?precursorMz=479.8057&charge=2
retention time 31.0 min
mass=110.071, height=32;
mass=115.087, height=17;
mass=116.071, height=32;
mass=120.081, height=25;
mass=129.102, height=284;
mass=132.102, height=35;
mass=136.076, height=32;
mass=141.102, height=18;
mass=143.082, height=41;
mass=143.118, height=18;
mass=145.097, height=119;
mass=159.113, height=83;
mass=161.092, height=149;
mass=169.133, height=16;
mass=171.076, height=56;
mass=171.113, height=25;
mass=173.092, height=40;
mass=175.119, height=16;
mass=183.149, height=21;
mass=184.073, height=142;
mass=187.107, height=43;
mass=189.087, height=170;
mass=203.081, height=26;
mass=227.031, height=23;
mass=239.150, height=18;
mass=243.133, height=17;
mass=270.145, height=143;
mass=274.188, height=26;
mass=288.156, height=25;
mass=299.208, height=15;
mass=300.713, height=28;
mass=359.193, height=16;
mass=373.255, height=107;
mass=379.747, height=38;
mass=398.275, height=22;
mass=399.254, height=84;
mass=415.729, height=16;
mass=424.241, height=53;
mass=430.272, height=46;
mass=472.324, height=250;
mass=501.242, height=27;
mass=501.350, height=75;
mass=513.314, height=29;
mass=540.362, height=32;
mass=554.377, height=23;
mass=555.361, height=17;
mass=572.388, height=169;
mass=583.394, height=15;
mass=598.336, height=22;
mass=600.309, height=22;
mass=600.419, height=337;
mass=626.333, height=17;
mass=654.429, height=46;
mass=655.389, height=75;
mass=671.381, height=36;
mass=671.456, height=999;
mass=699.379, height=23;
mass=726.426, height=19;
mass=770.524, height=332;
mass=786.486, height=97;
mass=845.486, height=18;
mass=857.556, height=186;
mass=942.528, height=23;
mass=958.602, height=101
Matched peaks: 274.188 y2 +RV; 373.255 y3 +V; 472.324 y4 +V; 600.419 y5 +K; 300.713 y5++; 671.456 y6 +A; 770.524 y7 +V; 857.556 y8 +S; 189.087 b2 +TS; 288.156 b3 +V; 359.193 b4 +A; 583.394 y5-NH3; 654.429 y6-NH3; 171.076 b2-H2O; 270.145 b3-H2O; 161.092 a2; 958.602 precursor; 143.118 internal VA-CO; 159.113 internal SV-CO; 171.113 internal VA; 187.107 internal SV; 299.208 internal VAK; 398.275 internal VAKV
Possible identities: {"TSVAKVVRV": "very strong"}
Modifications: none
Monoisotopic mass: 957.5971 Da
Error: -0.3 ppm
Share of listed intensity explained: 63%
Bond coverage: 7 of 8
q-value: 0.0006
Source protein: Interferon alpha-inducible protein 27, mitochondrial (IFI27, P40305)
Organism: Homo sapiens
Observed mass: 957.597 Da
Order not shown by the fragments: R8-V9

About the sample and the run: The sample is from Homo sapiens. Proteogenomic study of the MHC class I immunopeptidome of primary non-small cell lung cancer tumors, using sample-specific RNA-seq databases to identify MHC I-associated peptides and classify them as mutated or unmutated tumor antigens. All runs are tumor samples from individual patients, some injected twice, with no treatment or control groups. Conditions of this sample: material: lung tumor tissue; clinical group: non-small cell lung carcinoma; extract: MHC class I immunoprecipitation (W6/32), eluted peptides. The experiment did not involve protease digestion of the sample. Mass spectrometer used: orbitrap.